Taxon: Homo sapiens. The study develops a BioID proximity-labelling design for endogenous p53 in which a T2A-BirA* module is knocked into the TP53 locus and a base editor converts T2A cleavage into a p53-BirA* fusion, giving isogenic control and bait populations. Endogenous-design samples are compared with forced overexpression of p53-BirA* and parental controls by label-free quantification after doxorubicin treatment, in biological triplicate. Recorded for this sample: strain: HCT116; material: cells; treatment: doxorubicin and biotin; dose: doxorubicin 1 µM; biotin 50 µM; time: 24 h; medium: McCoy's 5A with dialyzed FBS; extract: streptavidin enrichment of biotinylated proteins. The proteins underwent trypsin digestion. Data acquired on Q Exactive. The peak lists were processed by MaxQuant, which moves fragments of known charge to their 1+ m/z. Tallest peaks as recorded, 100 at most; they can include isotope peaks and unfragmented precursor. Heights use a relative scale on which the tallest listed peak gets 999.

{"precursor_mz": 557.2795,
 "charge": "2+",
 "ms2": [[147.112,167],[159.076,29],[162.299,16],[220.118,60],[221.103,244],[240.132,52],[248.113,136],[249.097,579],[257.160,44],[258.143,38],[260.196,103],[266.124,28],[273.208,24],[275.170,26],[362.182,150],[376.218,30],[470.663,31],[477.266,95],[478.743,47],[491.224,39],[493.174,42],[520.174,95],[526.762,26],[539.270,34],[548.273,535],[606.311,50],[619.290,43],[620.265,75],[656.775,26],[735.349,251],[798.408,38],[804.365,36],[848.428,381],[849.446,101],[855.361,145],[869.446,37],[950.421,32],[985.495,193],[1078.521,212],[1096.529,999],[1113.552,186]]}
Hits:
* QHLEETTQK (prob. 0.99)
Modified residues: none
Formula: C46H76N14O18
Theoretical neutral mass: 1112.5462 Da
Explained intensity: 56%
Bond coverage: 8 of 8
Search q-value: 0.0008
From protein: Nucleoprotein TPR (TPR, P12270)
Location: 1111-1119
Precursor neutral mass: 1112.544 Da
Assignments:
147.112,y1
248.113,b2-H2O
249.097,b2-NH3
257.160,y2-H2O
258.143,y2-NH3
266.124,b2
275.170,y2
362.182,b3-NH3
376.218,y3
477.266,y4
491.224,b4-NH3
548.273,prec-H2O(2+)
606.311,y5
619.290,b5-H2O
620.265,b5-NH3
735.349,y6
848.428,y7
950.421,b8-NH3
985.495,y8
1113.552,prec